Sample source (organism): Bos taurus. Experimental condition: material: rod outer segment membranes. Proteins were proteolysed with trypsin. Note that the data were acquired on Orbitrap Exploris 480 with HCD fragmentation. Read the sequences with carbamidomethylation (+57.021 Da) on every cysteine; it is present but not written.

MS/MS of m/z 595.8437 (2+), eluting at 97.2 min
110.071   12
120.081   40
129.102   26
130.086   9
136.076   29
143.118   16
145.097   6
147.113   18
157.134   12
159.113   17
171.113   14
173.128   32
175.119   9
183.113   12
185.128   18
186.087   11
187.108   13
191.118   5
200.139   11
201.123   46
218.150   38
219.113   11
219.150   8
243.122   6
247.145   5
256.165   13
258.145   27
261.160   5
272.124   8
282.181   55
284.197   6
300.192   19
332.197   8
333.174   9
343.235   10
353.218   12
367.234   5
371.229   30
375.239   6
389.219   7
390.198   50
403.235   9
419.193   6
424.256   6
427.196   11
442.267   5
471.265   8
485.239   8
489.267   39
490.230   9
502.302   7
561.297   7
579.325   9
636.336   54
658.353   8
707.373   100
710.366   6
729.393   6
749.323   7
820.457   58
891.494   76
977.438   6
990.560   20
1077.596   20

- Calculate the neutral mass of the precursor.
  In daltons, 1189.673, from (m/z − 1.00728) × 2.

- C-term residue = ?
  Lysine, written K.

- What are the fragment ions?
  147.113 is y1, 218.150 is y2, 333.174 is y3, 390.198 is y4, 489.267 is y5, 636.336 is y6, 707.373 is y7, 820.457 is y8, 891.494 is y9, 990.560 is y10, 1077.596 is y11, 201.123 is b2, 300.192 is b3, 371.229 is b4, 129.102 is y1-18, 130.086 is y1-17, 200.139 is y2-18, 183.113 is b2-18, 282.181 is b3-18, 353.218 is b4-18, 173.128 is a2, 343.235 is a4, 143.118 is int(VA-28), 157.134 is int(AI-28), 159.113 is int(SV-28), 171.113 is int(VA), 185.128 is int(AI), 187.108 is int(SV), 191.118 is int(AF-28), 219.113 is int(AF), 219.150 is int(FV-28), 247.145 is int(FV), 256.165 is int(AIA), 258.145 is int(SVA), 272.124 is int(VGD), 284.197 is int(VAI), 332.197 is int(IAF), 403.235 is int(AIAF), 419.193 is int(FVGD), 120.081 is Imm-F

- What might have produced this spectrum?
  LSVAIAFVGDAK
Reliability: 99%

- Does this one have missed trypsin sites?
  No site was missed.

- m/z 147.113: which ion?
  m/z 147.113 represents y1, namely the last residue (K), charge 1+.